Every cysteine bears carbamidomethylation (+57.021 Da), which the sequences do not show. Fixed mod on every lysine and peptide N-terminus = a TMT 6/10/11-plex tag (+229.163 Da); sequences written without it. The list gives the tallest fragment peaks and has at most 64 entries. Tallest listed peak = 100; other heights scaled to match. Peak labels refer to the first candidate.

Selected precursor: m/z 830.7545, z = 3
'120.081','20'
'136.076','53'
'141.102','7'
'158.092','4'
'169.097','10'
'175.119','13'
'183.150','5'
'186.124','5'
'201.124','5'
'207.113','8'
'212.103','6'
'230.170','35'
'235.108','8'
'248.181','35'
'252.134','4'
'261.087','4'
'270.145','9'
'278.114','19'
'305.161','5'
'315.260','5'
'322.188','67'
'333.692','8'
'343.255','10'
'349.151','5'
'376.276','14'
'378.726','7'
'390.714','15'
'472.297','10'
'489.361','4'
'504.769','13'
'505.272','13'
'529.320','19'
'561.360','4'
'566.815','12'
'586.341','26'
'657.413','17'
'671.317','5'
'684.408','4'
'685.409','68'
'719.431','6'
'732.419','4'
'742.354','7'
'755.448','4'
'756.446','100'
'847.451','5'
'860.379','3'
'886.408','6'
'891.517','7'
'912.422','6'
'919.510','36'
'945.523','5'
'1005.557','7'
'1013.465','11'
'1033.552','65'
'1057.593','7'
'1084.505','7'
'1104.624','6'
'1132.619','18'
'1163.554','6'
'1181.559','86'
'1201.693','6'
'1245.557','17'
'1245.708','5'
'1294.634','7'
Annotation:
ion	m/z
y1	175.119
y2	322.188
y5	671.317
y6	742.354
y11	1245.557
b1	343.255
b2	472.297
b3	529.320
b4	586.341
b5	685.409
b6	756.446
b7	919.510
b8	1033.552
b9	1132.619
b10	1245.708
y1-NH3	158.092
y2-NH3	305.161
y8-CH4SO	912.422
y9-CH4SO	1013.465
y10-CH4SO	1084.505
y11-CH4SO	1181.559
a1	315.260
a5	657.413
a7	891.517
a8	1005.557
a9	1104.624
int PA-CO	141.102
int PA	169.097
int AY-CO	207.113
int AY	235.108
int PAT-H2O	252.134
int PAT	270.145
int YN	278.114
int AYN	349.151
F immonium	120.081
Y immonium	136.076
tag ion	230.170
Leading candidate: LEGGVAYNVIPATM(+15.99)SASFDFR
Estimated confidence: 0.99
Molecular formula: C109[13C]4H173N26[15N]O34S
Monoisotopic mass: 2489.2464 Da
Precursor mass error: -1.9 ppm
Share of listed intensity explained: 79%
Cleavages seen: 14 of 20
Residues the ladder does not order: P11-S15, S17-D19

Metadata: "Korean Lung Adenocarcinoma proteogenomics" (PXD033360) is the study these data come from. The biological material was derived from Homo sapiens. Digestion of the proteins employed trypsin. The mass spectrometer used was Q Exactive, with HCD as the fragmentation method.